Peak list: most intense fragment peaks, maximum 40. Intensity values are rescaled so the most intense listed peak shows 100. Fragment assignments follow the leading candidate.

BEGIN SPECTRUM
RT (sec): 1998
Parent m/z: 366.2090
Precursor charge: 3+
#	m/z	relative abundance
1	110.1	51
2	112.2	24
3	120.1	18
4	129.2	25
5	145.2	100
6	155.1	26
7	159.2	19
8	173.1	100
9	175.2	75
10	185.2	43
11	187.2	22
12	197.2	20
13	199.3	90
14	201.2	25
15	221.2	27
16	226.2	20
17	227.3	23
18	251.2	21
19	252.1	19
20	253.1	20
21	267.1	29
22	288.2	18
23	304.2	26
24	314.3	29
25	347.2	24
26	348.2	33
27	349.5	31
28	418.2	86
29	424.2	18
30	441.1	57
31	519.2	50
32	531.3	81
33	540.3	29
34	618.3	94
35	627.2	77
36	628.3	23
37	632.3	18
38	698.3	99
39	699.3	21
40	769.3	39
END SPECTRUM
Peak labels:
- y1 +R, 175.2
- y2 +E, 304.2
- y3 +H, 441.1
- y3^2, 221.2
- y4 +V, 540.3
- y5 +S, 627.2
- y5^2, 314.3
- y6 +A, 698.3
- y6^2, 349.5
- y7 +A, 769.3
- y3-NH3, 424.2
- a2, 199.3
- imm. H, 110.1
- y5+i, 628.3
- y6+i, 699.3
ID: LLTAASVHER - near certain
Mods: none
Molecular formula: C47H81N15O15
Calculated monoisotopic mass: 1095.6037 Da
Error: +1.4 ppm
Matched intensity: 42%
Bond coverage: 7 of 9
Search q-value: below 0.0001
Neutral mass: 1095.605 Da

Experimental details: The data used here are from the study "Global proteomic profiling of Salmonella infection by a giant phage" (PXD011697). In terms of species, the sample is from Salmonella phage SPN3US. The digesting enzyme was trypsin. Source instrument: Orbitrap Fusion Lumos. Fragment tolerance: 0.5 m/z.